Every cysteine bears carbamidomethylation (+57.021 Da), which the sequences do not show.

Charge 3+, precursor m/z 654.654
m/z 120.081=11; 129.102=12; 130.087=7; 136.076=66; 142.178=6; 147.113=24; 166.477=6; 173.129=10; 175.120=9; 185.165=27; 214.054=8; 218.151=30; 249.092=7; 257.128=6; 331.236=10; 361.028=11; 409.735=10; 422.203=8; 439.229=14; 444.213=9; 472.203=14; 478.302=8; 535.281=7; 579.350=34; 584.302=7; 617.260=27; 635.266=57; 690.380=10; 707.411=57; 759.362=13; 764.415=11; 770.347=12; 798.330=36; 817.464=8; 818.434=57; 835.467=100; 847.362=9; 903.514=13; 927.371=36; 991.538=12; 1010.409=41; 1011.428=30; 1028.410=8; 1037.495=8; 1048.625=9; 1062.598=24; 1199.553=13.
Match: YPTDSAYETVQQTFLAK (98%)
Modifications: none
Formula: C89H132N20O30
Matched intensity: 69%
Bond coverage: 11 of 16
Precursor neutral mass: 1960.940 Da
Peak identities: 120.081 imm(F) | 129.102 y1-H2O | 130.087 y1-NH3 | 136.076 imm(Y) | 147.113 y1 | 218.151 y2 | 331.236 y3 | 472.203 internal-PTDSA | 478.302 y4 | 579.350 y5 | 617.260 b6-H2O | 635.266 b6 | 690.380 y6-NH3 | 707.411 y6 | 798.330 b7 | 817.464 y7-H2O | 818.434 y7-NH3 | 835.467 y7 | 927.371 b8 | 1010.409 b9-H2O | 1028.410 b9

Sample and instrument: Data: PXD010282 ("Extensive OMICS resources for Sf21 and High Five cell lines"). Organisms in this study: Spodoptera frugiperda and Trichoplusia ni. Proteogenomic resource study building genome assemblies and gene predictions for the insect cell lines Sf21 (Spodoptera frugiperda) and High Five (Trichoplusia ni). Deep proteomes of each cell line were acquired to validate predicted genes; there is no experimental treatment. Recorded for this sample: strain: High Five; material: cells; extract: tryptic peptides, high pH reversed-phase prefractionated; method: MaxQuant Andromeda peak list, HCD FTMS. Digested with trypsin. Fragment m/z values are singly charged equivalents where a charge could be assigned, and as recorded otherwise.